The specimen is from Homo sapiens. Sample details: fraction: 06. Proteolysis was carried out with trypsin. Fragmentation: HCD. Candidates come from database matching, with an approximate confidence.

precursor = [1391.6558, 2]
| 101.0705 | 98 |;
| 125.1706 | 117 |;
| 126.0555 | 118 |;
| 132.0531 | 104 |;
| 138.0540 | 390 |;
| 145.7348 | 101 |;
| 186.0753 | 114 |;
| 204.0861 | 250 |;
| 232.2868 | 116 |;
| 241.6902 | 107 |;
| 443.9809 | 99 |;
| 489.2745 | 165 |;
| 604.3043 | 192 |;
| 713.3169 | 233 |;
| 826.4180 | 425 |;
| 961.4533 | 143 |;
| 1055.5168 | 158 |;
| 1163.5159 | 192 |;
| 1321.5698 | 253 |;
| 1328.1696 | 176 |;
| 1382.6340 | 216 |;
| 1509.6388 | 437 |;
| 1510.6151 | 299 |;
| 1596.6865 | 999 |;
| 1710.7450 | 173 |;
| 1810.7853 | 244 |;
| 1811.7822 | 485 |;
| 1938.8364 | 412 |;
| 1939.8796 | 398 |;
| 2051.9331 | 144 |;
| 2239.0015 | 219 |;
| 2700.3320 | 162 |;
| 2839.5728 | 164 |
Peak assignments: y4 489.2745; y5 604.3043; y8 961.4533; y10 1163.5159; y12 1321.5698; y14 1509.6388; y15 1596.6865; y17 1810.7853; y18 1938.8364; y19 2051.9331; b6-NH3 713.3169; b7-NH3 826.4180; b9-NH3 1055.5168; a1 101.0705; prec-NH3²⁺ 1382.6340; y17 13C 1811.7822
Assignment: QTVSQWLQTLSGMSASDELDDSQVR as its M+1 isotope
Confidence: high
PTMs: none
Bonds covered: 10 of 24
Taxon: Homo sapiens
Measured neutral mass: 2781.297 Da (M+1 peak)
Residues the ladder does not order: Q1-W6, T9-L10, G12-M13, S14-A15, S16-D17, E18-D20, S22-R25